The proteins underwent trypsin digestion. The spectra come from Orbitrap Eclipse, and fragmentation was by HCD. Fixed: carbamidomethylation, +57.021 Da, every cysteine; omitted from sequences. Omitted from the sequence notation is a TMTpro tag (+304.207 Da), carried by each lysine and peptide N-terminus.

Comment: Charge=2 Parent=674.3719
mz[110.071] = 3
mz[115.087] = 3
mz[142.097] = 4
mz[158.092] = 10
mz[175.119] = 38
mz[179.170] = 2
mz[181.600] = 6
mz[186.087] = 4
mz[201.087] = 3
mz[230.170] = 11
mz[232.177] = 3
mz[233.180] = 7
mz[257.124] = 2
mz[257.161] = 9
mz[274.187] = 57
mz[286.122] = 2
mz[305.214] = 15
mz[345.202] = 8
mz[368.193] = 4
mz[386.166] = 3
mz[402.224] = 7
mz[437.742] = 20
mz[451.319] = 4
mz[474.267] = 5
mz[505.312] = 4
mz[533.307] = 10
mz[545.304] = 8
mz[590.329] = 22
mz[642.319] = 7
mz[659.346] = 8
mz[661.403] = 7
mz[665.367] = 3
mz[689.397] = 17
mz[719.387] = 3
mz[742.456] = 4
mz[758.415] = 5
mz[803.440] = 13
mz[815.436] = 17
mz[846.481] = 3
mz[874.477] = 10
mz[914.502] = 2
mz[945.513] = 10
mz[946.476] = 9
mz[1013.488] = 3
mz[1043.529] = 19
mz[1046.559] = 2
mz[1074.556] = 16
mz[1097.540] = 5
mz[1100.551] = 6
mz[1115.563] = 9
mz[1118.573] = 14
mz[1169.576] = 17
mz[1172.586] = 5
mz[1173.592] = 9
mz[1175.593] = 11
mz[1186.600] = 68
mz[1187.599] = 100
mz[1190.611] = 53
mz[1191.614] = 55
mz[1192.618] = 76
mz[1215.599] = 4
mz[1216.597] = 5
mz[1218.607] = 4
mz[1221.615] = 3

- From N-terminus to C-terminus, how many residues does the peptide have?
  Length: 10 residues.

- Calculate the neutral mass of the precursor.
  A neutral mass of 1346.729 Da follows from (m/z − 1.00728) × 2.

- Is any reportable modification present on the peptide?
  None.

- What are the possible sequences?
  #1 PMGVNAAEVR (0.99)

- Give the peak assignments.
  - 175.119: y1
- 274.187: y2
- 474.267: y4
- 545.304: y5
- 659.346: y6
- 758.415: y7
- 815.436: y8
- 946.476: y9
- 533.307: b2
- 590.329: b3
- 689.397: b4
- 803.440: b5
- 874.477: b6
- 945.513: b7
- 1074.556: b8
- 158.092: y1-NH3
- 257.161: y2-NH3
- 642.319: y6-NH3
- 505.312: a2
- 661.403: a4
- 846.481: a6
- 1046.559: a8
- 665.367: precursor-H2O^2
- 257.124: int. NAA
- 386.166: int. NAAE
- 305.214: whole tag

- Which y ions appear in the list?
  y1, y2, y4, y5, y6, y7, y8 and y9.

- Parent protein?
  Trans-1,2-dihydrobenzene-1,2-diol dehydrogenase (Dhdh, Q9DBB8), residues 98 to 107.